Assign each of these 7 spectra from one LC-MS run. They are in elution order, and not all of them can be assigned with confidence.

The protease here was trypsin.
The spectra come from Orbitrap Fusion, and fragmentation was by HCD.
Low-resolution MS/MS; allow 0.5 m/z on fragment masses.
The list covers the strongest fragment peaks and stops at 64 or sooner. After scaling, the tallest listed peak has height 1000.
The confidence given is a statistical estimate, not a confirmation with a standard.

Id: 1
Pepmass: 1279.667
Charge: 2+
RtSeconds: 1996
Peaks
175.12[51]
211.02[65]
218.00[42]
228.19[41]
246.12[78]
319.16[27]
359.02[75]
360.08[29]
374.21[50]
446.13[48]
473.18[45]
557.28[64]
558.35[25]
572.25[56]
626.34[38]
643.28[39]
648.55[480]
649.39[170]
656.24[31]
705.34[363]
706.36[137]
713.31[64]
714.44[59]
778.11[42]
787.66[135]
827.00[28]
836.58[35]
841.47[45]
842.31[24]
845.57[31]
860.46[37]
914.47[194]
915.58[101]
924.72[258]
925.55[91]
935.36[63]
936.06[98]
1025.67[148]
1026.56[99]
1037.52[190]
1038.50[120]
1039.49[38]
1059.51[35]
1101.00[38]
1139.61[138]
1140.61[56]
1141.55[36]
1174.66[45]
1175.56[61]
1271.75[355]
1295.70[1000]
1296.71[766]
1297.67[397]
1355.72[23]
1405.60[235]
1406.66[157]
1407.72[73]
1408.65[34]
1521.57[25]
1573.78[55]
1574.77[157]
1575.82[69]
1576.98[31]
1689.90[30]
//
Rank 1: NMINVALNN[Deamidated]GTLQHPVKGVHTGSR (prob. 90%)
Elemental formula: C108H180N36O34S | Calculated mass: 2557.3183 Da | Backbone bonds with an ion: 14 of 23 | Neutral mass: 2557.319 Da
Annotated peaks: 175.12: y_1; 218.00: a_2; 228.19: b_2-H2O; 246.12: b_2; 319.16: y_3; 359.02: b_3; 473.18: b_4; 557.28: y_5; 558.35: y_5 M+1; 572.25: b_5; 626.34: b_6-NH3; 643.28: b_6; 656.24: y_6; 713.31: y_7; 787.66: y_15 2+; 841.47: y_8; 914.47: b_17-H2O 2+; 1025.67: b_10-NH3; 1026.56: b_10-NH3 M+1; 1037.52: y_10; 1038.50: y_10 M+1; 1174.66: y_11; 1521.57: b_14; 1573.78: y_15; 1689.90: a_16

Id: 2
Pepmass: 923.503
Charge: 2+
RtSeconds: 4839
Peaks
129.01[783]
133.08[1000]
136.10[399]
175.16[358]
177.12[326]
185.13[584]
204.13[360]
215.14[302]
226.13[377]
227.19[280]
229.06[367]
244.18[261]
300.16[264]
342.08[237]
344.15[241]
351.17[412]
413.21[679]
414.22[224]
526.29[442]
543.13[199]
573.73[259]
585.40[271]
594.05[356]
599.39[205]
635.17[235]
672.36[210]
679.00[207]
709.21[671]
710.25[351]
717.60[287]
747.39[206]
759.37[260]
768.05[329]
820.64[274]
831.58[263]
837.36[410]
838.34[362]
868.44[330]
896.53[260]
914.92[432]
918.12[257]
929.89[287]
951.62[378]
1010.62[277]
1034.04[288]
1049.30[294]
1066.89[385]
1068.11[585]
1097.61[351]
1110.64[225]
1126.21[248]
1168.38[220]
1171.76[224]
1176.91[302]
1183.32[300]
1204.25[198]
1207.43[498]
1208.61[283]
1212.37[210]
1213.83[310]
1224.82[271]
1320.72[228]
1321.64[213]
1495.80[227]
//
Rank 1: LALDLLEQIKN[Deamidated]GADFGK (prob. 98%)
Elemental formula: C83H136N20O27 | Calculated mass: 1844.9884 Da | Backbone bonds with an ion: 10 of 16 | Neutral mass: 1844.991 Da
Annotated peaks: 129.01: y_1-H2O; 185.13: b_2; 204.13: y_2; 351.17: y_3; 413.21: b_4; 414.22: b_4 M+1; 526.29: b_5; 594.05: y_6; 709.21: y_7; 710.25: y_7 M+1; 717.60: y_13 2+; 831.58: y_15 2+; 837.36: y_8; 896.53: b_8; 914.92: prec-H2O 2+; 1207.43: y_11; 1208.61: y_11 M+1; 1320.72: y_12; 1321.64: y_12 M+1; 1495.80: b_14

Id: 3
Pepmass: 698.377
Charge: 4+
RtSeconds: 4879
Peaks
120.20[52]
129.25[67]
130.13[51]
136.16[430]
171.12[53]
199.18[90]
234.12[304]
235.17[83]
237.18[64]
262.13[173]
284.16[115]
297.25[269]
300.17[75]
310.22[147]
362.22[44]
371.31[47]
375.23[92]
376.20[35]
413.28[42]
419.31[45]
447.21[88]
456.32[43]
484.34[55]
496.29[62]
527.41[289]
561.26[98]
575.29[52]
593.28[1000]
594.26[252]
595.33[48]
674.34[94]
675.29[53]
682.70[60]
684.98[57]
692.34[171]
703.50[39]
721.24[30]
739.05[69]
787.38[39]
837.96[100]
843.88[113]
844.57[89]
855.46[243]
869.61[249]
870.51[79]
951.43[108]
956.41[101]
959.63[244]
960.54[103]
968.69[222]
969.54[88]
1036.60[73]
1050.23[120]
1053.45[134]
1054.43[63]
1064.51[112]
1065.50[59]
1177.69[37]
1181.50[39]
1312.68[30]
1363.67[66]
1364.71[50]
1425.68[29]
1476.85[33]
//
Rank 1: NFIDAIIKEK[Acetyl]INPAGAPTYVPGEYK (prob. 45%) or NFIDAIIK[Acetyl]EKINPAGAPTYVPGEYK (prob. 35%)
The fragments leave the site open.
Neutral mass: 2789.479 Da
Annotated peaks (best match): 120.20: immonium F; 136.16: immonium Y; 234.12: a_2; 262.13: b_2; 297.25: y_5 2+; 310.22: y_2; 375.23: b_3; 496.29: y_4; 527.41: y_9 2+; 561.26: b_5; 575.29: y_5-H2O; 593.28: y_5; 594.26: y_5 M+1; 674.34: b_6; 692.34: y_6; 787.38: b_7; 843.88: y_23 3+; 855.46: y_7; 869.61: b_16 2+; 956.41: y_8; 959.63: b_18-H2O 2+; 968.69: b_18 2+; 1050.23: b_19 2+ or y_19-H2O 2+; 1053.45: y_9; 1054.43: y_9 M+1; 1181.50: y_11

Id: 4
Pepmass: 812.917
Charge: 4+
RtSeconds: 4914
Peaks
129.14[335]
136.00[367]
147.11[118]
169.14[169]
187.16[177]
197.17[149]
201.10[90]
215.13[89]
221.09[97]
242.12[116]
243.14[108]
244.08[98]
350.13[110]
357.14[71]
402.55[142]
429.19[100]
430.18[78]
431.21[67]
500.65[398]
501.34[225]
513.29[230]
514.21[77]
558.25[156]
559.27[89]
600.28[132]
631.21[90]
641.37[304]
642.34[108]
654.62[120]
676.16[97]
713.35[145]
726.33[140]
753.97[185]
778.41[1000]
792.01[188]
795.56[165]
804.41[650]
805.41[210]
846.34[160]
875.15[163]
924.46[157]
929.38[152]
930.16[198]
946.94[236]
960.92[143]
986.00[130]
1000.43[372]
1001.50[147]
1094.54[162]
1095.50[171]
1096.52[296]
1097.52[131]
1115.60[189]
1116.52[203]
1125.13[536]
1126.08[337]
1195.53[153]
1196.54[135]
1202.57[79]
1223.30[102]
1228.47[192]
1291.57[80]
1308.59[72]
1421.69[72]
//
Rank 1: GYEIHISDEALKLLSEN[Deamidated]GYDPVYGARPLK (prob. 75%)
Neutral mass: 3247.639 Da
Annotated peaks: 129.14: y_1-H2O; 136.00: immonium Y; 147.11: y_1; 221.09: b_2; 242.12: y_2-H2O; 350.13: b_3; 500.65: y_9 2+; 513.29: y_4; 514.21: y_4 M+1; 558.25: b_10 2+ or y_10 2+; 600.28: b_5; 641.37: y_6; 642.34: y_6 M+1; 713.35: b_6; 792.01: b_14 2+; 804.41: y_7; 805.41: y_7 M+1; 846.34: y_23 3+; 946.94: y_17 2+; 986.00: b_18 2+; 1000.43: y_9; 1001.50: y_9 M+1; 1115.60: y_10; 1116.52: b_20-NH3 2+ or b_20-H2O 2+; 1125.13: b_20 2+; 1223.30: b_22 2+; 1228.47: b_11

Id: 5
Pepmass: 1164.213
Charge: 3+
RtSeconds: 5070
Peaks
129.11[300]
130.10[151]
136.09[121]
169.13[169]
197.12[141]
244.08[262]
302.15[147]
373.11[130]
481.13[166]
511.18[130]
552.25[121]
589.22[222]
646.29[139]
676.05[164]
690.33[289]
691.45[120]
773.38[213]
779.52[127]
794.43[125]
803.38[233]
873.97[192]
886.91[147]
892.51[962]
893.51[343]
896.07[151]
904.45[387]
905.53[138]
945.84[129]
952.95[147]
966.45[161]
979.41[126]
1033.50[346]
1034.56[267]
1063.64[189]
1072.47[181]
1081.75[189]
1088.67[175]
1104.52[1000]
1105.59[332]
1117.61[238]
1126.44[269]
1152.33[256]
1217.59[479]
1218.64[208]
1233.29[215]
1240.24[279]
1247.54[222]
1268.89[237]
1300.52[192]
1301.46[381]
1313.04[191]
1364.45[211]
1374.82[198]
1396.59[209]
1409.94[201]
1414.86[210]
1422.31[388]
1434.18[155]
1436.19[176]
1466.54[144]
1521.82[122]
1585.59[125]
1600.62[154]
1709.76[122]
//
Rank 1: GGGDETFVQGRYEGFGPN[Deamidated]GSM[Oxidation]IIAETLTSNVNR (prob. 85%)
Elemental formula: C148H228N42O54S | Calculated mass: 3489.6107 Da | Backbone bonds with an ion: 11 of 32 | Neutral mass: 3489.617 Da
Annotated peaks: 136.09: immonium Y; 589.22: y_5; 646.29: b_7-H2O; 690.33: y_6; 691.45: y_6 M+1; 803.38: y_7; 904.45: y_8; 905.53: y_8 M+1; 945.84: y_18 2+; 1033.50: y_9; 1034.56: y_9 M+1; 1104.52: y_10 or b_11; 1126.44: y_31 3+; 1217.59: y_11; 1218.64: y_11 M+1; 1300.52: y_24 2+; 1364.45: y_25 2+; 1396.59: b_13; 1600.62: b_15

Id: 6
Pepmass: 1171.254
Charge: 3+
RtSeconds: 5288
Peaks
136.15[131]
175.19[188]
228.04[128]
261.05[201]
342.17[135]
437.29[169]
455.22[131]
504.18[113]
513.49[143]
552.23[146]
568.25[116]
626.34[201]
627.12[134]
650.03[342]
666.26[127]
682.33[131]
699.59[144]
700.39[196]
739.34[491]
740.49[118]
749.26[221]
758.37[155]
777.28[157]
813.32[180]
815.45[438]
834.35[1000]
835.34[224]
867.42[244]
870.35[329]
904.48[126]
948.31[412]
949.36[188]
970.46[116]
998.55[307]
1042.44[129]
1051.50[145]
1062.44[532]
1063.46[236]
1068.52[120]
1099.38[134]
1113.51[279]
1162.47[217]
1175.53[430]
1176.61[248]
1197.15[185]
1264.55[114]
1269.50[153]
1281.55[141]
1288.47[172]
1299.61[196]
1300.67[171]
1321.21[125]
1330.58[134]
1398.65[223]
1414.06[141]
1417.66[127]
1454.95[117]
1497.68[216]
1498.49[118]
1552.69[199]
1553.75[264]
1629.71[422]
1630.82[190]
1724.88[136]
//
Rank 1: IGDRIAIMQN[Deamidated]GEVVQVGTPDEILNNPANDYVR (prob. 75%) or IGDRIAIMQN[Deamidated]GEVVQVGTPDEIINNPANDYVR (prob. 25%)
I/L variants: identical fragment masses.
Neutral mass: 3510.740 Da
Annotated peaks (best match): 136.15: immonium Y; 175.19: y_1; 437.29: y_3; 552.23: y_4; 626.34: b_6; 650.03: b_12 2+; 666.26: y_5; 739.34: b_7; 740.49: b_7 M+1; 749.26: b_14 2+; 813.32: b_15 2+; 815.45: y_14 2+; 834.35: y_7; 835.34: y_7 M+1; 870.35: b_8; 948.31: y_8; 949.36: y_8 M+1; 970.46: a_9; 998.55: b_9; 1062.44: y_9; 1063.46: y_9 M+1; 1113.51: b_10; 1175.53: y_10; 1176.61: y_10 M+1; 1281.55: b_12-H2O; 1288.47: y_11; 1299.61: b_12; 1300.67: b_12 M+1; 1330.58: b_25-H2O 2+; 1398.65: b_13; 1417.66: y_12; 1497.68: b_14; 1498.49: b_14 M+1; 1629.71: y_14; 1630.82: y_14 M+1; 1724.88: b_16

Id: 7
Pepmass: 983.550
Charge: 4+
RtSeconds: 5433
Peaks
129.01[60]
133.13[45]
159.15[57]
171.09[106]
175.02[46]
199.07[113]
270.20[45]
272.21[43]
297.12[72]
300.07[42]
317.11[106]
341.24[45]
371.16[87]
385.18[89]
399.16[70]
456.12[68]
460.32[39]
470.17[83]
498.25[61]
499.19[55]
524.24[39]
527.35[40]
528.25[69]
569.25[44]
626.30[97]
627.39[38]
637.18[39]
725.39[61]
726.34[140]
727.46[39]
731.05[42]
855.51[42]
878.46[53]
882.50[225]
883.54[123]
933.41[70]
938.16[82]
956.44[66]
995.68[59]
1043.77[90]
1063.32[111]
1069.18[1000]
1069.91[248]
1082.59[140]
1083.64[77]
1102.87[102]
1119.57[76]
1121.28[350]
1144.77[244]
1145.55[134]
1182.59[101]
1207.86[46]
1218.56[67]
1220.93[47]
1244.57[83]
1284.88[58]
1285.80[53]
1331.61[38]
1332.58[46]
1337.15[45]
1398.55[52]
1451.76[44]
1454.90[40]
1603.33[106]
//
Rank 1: VVADIAGVPAQINIAEVRKPELDAKLVADSITSQLER isolated at M+2 (prob. 85%)
Elemental formula: C172H294N48O56 | Calculated mass: 3928.1633 Da | Backbone bonds with an ion: 16 of 36 | Neutral mass: 3930.171 Da (M+2 peak)
Annotated peaks: 171.09: a_2; 175.02: y_1; 199.07: b_2; 270.20: b_3; 317.11: y_5 2+; 385.18: b_4; 399.16: y_3-H2O; 470.17: a_5; 498.25: b_5; 527.35: y_4-H2O; 528.25: y_4-NH3; 569.25: b_6; 626.30: b_7; 627.39: b_7 M+1; 725.39: b_8; 933.41: y_8; 1069.18: y_29 3+; 1119.57: y_10; 1121.28: y_31 3+; 1144.77: y_32 3+; 1182.59: y_33 3+; 1218.56: y_11; 1244.57: y_35 3+; 1284.88: y_23 2+; 1331.61: y_12; 1398.55: y_25 2+; 1454.90: y_26 2+; 1603.33: y_29 2+